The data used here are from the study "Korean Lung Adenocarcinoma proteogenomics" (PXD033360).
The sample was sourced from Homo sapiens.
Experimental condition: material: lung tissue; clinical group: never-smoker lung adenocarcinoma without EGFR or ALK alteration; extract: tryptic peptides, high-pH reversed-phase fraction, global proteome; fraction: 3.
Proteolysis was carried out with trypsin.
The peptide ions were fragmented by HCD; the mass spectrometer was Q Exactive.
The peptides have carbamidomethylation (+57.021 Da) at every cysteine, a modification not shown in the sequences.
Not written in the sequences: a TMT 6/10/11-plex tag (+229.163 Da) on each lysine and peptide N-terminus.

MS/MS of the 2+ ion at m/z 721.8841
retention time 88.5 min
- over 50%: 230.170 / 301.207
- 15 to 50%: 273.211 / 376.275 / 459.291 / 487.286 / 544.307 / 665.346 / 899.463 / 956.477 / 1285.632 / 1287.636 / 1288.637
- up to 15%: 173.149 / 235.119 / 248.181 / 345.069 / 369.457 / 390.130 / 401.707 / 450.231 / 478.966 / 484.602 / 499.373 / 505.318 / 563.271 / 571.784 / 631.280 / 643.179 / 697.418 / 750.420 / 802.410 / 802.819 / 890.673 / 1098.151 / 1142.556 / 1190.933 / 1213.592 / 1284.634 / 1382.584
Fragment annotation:
- y1 +K, 376.275
- y2 +E, 505.318
- y3 +C, 665.346
- y4 +H, 802.410
- y4²⁺, 401.707
- y5 +P, 899.463
- y5²⁺, 450.231
- y6 +G, 956.477
- y7 +W, 1142.556
- y7²⁺, 571.784
- b1 +A, 301.207
- b2 +W, 487.286
- b3 +G, 544.307
- y7-NH3²⁺, 563.271
- a1, 273.211
- a2, 459.291
- internal-PH, 235.119
- cleaved tag, 230.170
Potential peptides:
1. AWGPHCEK (prob. 99%)
Molecular formula: C59[13C]8H101N15[15N]2O16S
Calculated mass: 1441.7542 Da
Intensity explained: 68%
Bond coverage: 7 of 7
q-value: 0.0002
Protein's organism: Homo sapiens
Measured neutral mass: 1441.754 Da
Stretches of unproven order: none